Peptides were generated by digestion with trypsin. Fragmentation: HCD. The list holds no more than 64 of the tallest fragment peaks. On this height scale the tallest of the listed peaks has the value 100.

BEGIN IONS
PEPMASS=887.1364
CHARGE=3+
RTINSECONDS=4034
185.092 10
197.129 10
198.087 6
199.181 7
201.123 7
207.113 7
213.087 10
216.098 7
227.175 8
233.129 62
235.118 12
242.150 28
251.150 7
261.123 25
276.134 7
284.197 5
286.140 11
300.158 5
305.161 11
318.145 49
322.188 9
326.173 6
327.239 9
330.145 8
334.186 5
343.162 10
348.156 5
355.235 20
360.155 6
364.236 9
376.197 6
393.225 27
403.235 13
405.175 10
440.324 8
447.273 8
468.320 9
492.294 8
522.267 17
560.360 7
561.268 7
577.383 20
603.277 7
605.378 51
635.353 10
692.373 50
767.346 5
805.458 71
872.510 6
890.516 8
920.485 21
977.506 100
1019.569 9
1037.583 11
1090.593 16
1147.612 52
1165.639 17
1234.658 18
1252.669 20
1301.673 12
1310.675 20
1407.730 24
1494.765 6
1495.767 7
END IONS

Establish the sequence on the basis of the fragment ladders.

The neutral mass of the precursor (m/z 887.1364, 3+) is 2658.387 Da.

Here is the y series, read from the C-terminus and starting from water plus a proton (19.018):
y2 322.188: +303.170 = a gap, perhaps F + R
y3 393.225: +71.037 = A
y4 522.267: +129.042 = E
y5 635.353: +113.086 = L/I
y6 692.373: +57.020 = G
y7 805.458: +113.085 = L/I
y8 920.485: +115.027 = D
y9 977.506: +57.021 = G
y10 1090.593: +113.087 = L/I
y11 1147.612: +57.019 = G
y12 1310.675: +163.063 = Y
y13 1407.730: +97.055 = P
y14 1494.765: +87.035 = S
From the last y ion to the intact peptide (MH+): 1164.63 = residues left unassigned

b ladder as read from the N-terminus, with a proton (1.007) as the base:
b 242.150: +241.143 = a gap, perhaps L/I + Q
b 355.235: +113.085 = L/I
b 468.320: +113.085 = L/I
b 605.378: +137.058 = H
b 890.516: +285.138 = a gap, perhaps E + R, or V + W
b 1037.583: +147.067 = F
b 1165.639: +128.056 = Q
b 1252.669: +87.030 = S

So far the sequence reads [gap 241.143]LLH[gap 285.138]FQSPYGLGDLGLEA[gap 303.170], with masses in place of the unread parts. Read L as L or I.

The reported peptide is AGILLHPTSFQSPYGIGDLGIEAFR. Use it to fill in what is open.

241.143 = AGI (calculated 241.143)
285.138 = PTS (calculated 285.132)
303.170 = FR (calculated 303.170)
Calculated mass 2658.381 Da; observed 2658.387 Da.

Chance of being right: 0.99
Identified fragments: {"SP internal": 185.092, "QS-H2O internal": 198.087, "IL-CO internal": 199.181, "QS internal": 216.098, "IL internal": 227.175, "PY-CO internal": 233.129, "HP internal": 235.118, "b3": 242.150, "LH internal": 251.150, "PY internal": 261.123, "FQ internal": 276.134, "GIL internal": 284.197, "PTS internal": 286.140, "GIE internal": 300.158, "y2-NH3": 305.161, "PYG internal": 318.145, "y2": 322.188, "a4": 327.239, "SPY-H2O internal": 330.145, "GIGD internal": 343.162, "SPY internal": 348.156, "b4": 355.235, "LLH internal": 364.236, "y3-NH3": 376.197, "y3": 393.225, "y7^2": 403.235, "SPYG internal": 405.175, "a5": 440.324, "b5": 468.320, "y4": 522.267, "PTSFQ internal": 561.268, "a6": 577.383, "PYGIGD internal": 603.277, "b6": 605.378, "y5": 635.353, "y6": 692.373, "y7": 805.458, "b9": 890.516, "y8": 920.485, "y9": 977.506, "b10-H2O": 1019.569, "b10": 1037.583, "y10": 1090.593, "y11": 1147.612, "b11": 1165.639, "b12-H2O": 1234.658, "b12": 1252.669, "y12": 1310.675, "y13": 1407.730, "y14": 1494.765, "b14-NH3": 1495.767}